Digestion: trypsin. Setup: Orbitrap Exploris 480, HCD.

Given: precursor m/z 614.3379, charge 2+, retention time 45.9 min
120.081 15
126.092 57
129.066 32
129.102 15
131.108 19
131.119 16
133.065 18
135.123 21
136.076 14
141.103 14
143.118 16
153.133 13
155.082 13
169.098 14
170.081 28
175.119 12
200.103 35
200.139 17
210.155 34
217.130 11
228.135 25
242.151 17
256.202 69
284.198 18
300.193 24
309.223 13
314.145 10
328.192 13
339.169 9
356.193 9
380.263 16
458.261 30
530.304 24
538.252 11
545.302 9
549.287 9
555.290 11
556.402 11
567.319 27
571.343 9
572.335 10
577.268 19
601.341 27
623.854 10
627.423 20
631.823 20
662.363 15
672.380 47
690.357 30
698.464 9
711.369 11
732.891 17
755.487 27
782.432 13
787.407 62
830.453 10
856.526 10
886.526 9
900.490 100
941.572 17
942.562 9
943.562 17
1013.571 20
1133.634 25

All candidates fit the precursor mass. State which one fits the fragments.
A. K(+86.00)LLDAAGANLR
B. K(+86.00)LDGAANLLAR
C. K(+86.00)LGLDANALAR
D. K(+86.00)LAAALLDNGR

A
Matched b and y ions by option: 7 for A, 4 for B, 4 for C and 4 for D.

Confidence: 0.99
Annotated peaks: y1 = 175.119; int. AAG = 200.103; a2 = 300.193; int. AGAN = 314.145; int. GANL = 356.193; y5 = 530.304; y6 = 601.341; y7 = 672.380; y8 = 787.407; y9 = 900.490; y10 = 1013.571